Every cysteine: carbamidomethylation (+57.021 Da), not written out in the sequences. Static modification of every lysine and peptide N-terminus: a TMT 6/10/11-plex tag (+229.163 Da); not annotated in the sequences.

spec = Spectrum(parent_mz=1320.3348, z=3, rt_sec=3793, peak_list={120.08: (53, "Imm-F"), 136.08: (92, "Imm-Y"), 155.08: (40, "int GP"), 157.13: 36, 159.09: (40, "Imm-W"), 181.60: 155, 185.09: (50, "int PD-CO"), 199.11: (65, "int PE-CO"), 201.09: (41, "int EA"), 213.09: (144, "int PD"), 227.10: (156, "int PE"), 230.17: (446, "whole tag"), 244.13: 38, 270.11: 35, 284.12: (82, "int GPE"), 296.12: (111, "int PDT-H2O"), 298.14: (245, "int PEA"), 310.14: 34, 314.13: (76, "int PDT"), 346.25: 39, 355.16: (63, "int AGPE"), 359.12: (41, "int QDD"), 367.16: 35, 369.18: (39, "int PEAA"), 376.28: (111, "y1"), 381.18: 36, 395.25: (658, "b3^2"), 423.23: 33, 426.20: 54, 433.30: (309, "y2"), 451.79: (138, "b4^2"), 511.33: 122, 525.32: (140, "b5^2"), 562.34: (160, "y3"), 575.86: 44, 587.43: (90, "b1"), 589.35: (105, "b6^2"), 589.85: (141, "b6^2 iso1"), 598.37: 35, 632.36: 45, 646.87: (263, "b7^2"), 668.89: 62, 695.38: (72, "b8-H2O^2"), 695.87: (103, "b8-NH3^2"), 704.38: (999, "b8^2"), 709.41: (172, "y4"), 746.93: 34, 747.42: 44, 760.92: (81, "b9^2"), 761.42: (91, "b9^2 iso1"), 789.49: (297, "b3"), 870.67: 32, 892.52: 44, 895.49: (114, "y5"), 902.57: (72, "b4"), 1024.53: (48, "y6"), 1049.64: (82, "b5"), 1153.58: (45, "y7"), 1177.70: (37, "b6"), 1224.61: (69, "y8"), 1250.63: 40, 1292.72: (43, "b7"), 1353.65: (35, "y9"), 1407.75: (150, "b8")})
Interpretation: KSDLFQDDLYPDTAGPEAALEAEEWFEGK (near certain)
Molecular formula: C171[13C]12H271N36[15N]3O58 | Calculated mass: 3957.9769 Da | Precursor mass error: +1.4 ppm | Intensity explained: 87% | Bond coverage: 17 of 28 | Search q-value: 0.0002 | Source protein: Coronin (Coro1c, A6J220) | Species: Rattus norvegicus | Measured neutral mass: 3957.983 Da | Order not shown by the fragments: S2-D3, Y10-L20

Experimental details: Sample source (organism): Rattus norvegicus. Conditions of this sample: material: whole brain. Enzyme: trypsin. Spectra from Orbitrap Fusion, fragmentation method HCD.